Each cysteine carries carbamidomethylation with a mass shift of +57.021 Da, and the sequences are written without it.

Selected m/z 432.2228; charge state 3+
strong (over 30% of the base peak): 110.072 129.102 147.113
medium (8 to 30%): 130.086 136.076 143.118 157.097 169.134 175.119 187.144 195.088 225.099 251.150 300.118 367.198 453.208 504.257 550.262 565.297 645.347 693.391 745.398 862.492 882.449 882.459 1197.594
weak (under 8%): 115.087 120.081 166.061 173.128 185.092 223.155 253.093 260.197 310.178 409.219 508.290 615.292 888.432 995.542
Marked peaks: 147.113 is y1 +K | 310.178 is y2 +Y | 367.198 is y3 +G | 504.257 is y4 +H | 745.398 is y6 +LQ | 882.459 is y7 +H | 995.542 is y8 +L | 1197.594 is y10 +SD | 185.092 is b2 +PS | 300.118 is b3 +D | 550.262 is b5 +LH | 129.102 is y1-H2O | 130.086 is y1-NH3 | 615.292 is y5-NH3 | 157.097 is a2 | 195.088 is int(HG) | 223.155 is int(LH-CO) | 251.150 is int(LH) | 453.208 is int(SDLH) | 110.072 is immonium H | 136.076 is immonium Y
Call: PSDLHLQHGYK, probability 0.99
Molecular formula: C58H87N17O17 | Calculated monoisotopic mass: 1293.6466 Da | Precursor mass error: -0.0 ppm | Backbone bonds with an ion: 9 of 10 | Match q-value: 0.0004 | Order taken from the database: L6-Q7

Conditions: The study's record names Spodoptera frugiperda and Trichoplusia ni. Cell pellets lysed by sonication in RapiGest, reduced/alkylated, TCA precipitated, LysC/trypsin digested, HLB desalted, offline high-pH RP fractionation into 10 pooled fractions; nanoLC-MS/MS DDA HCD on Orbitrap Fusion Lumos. The sample: strain: Sf21; material: cells; extract: tryptic peptides, high pH reversed-phase prefractionated; method: MaxQuant Andromeda peak list, HCD FTMS. For digestion, trypsin was used. Fragment m/z values are singly charged equivalents where a charge could be assigned, and as recorded otherwise.